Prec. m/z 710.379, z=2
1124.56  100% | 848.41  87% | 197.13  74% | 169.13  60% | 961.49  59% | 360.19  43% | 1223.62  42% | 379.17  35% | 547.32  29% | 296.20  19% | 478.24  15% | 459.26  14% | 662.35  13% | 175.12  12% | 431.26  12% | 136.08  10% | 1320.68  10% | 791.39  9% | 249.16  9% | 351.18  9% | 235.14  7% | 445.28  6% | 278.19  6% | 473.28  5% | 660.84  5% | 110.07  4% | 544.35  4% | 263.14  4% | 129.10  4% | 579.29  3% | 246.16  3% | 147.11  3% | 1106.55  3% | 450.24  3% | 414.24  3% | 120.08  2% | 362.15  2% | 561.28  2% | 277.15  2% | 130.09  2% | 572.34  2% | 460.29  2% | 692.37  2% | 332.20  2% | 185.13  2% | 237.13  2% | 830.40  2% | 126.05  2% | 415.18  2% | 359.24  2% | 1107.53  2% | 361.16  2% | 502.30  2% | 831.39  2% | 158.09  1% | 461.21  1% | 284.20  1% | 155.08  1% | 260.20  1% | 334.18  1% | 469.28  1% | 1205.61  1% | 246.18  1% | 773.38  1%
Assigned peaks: Y immonium 136.08 | y1-NH3 158.09 | a2 169.13 | y1 175.12 | internal IA 185.13 | b2 197.13 | internal VY-CO 235.14 | y2 246.16 | internal YI-CO 249.16 | internal VY 263.14 | internal YI 277.15 | b3-H2O 278.19 | b3 296.20 | internal YIG 334.18 | y3 359.24 | internal PVY 360.19 | internal IGED 415.18 | a4 431.26 | b4 459.26 | y4 460.29 | internal PVYI 473.28 | a5 544.35 | y5 547.32 | b5 572.34 | y12++ 660.84 | y6 662.35 | y7-H2O 773.38 | y7 791.39 | y8-H2O 830.40 | y8-NH3 831.39 | y8 848.41 | y9 961.49 | y10-H2O 1106.55 | y10-NH3 1107.53 | y10 1124.56 | y11-H2O 1205.61 | y11 1223.62 | y12 1320.68
Likeliest peptide: VPVYIGEDSTIAR 0.99
Theoretical neutral mass: 1418.7405 Da | Intensity explained: 85% | Measured neutral mass: 1418.743 Da | Order not fixed by the main ion series: none

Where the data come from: The sample was obtained from Homo sapiens. Sample details: clinical group: histologically normal; time: adult; material: prostate; extract: basic reversed-phase peptide fractionation; method: basic reversed-phase fractionation, LTQ Orbitrap Elite; fraction: 24. Fragmentation was done with HCD.